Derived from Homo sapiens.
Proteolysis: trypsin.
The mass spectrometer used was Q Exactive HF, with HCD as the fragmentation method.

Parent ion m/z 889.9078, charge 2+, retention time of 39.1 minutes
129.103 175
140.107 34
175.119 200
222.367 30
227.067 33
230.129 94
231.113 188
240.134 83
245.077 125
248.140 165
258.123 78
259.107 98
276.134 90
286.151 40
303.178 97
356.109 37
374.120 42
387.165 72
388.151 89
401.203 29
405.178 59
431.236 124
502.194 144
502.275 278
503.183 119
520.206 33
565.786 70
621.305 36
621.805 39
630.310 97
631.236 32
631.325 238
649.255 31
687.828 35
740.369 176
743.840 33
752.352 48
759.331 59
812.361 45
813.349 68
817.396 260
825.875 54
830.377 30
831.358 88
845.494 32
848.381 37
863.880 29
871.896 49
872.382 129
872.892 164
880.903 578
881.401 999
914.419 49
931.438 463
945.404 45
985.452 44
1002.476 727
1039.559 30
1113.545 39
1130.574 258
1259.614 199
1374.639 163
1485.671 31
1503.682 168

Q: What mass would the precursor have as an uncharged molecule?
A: The value is 1777.801 Da, the product of (m/z − 1.00728) and 2.

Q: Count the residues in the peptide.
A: Peptide length = 14 residues.

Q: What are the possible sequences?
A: QFEDEKANWEAQQR, 0.99

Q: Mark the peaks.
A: y1 at 175.119; y2 at 303.178; y3 at 431.236; y4 at 502.275; y6 at 817.396; y7 at 931.438; y8 at 1002.476; y9 at 1130.574; y9^2 at 565.786; y10 at 1259.614; y10^2 at 630.310; y11 at 1374.639; y11^2 at 687.828; y12 at 1503.682; y12^2 at 752.352; y13^2 at 825.875; b2 at 276.134; b3 at 405.178; b4 at 520.206; b5 at 649.255; b7 at 848.381; y2-NH3 at 286.151; y7-NH3 at 914.419; y8-NH3 at 985.452; y9-NH3 at 1113.545; y10-H2O^2 at 621.305; y10-NH3^2 at 621.805; y12-H2O at 1485.671; y12-NH3^2 at 743.840; b2-H2O at 258.123; b2-NH3 at 259.107; b3-H2O at 387.165; b3-NH3 at 388.151; b4-H2O at 502.194; b4-NH3 at 503.183; b5-H2O at 631.236; b6-H2O at 759.331; b7-H2O at 830.377; b7-NH3 at 831.358; b8-NH3 at 945.404; a2 at 248.140; prec-H2O^2 at 880.903; prec-NH3^2 at 881.401; internal-ED-H2O at 227.067; internal-ED at 245.077; internal-EDE-H2O at 356.109; internal-EDE at 374.120

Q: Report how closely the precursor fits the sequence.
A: m/z (calc) = 889.9083; error = -0.5 ppm.

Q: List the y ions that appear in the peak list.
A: y1, y2, y3, y4, y6, y7, y8, y9, y10, y11, y12 and y13.